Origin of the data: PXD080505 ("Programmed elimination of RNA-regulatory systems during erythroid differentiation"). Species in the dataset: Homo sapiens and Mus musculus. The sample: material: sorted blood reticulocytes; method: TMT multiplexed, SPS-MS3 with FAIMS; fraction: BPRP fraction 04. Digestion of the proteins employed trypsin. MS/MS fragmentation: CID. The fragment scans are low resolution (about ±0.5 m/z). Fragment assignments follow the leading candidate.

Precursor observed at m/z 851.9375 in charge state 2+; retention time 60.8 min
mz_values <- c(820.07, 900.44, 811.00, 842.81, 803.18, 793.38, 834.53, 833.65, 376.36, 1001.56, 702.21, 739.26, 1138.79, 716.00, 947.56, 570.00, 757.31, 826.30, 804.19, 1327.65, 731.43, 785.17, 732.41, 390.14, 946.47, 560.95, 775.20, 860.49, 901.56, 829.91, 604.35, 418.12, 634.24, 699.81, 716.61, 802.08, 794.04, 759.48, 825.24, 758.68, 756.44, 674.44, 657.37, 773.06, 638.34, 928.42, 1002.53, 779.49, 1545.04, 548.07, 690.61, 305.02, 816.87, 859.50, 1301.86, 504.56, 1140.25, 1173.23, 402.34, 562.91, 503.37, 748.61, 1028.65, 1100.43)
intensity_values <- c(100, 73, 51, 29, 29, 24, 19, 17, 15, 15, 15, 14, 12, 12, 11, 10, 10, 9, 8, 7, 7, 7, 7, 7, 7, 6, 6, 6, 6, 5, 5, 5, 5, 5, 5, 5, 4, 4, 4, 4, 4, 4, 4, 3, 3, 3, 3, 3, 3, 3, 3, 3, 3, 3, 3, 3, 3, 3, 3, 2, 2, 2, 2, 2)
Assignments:
b2+: 305.02
y1+: 376.36
a3+: 390.14
b3+: 418.12
y9++: 570.00
y3+: 604.35
y4-H2O+: 657.37
b5+: 702.21
y12++: 757.31
b6-H2O+: 785.17
b6+: 803.18
b6+ 13C: 804.19
precursor-H2O++: 842.81
y7+: 900.44
y7+ 13C: 901.56
y8+: 1001.56
y8+ 13C: 1002.53
y9+: 1138.79
b12+: 1327.65
Matches: {"(+42.01)-M(+15.99)DLFHTPAGALDK(+229.16)": "almost certain, 99%"}
Modifications: acetylation on the N-terminus, oxidation on M1 and a TMT 6/10/11-plex tag on K13
Error: +0.3 ppm
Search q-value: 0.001
Source protein: 2'-5'-oligoadenylate synthase 3 (Oas3, Q8VI93)
Protein positions: 1-13
Measured neutral mass: 1701.860 Da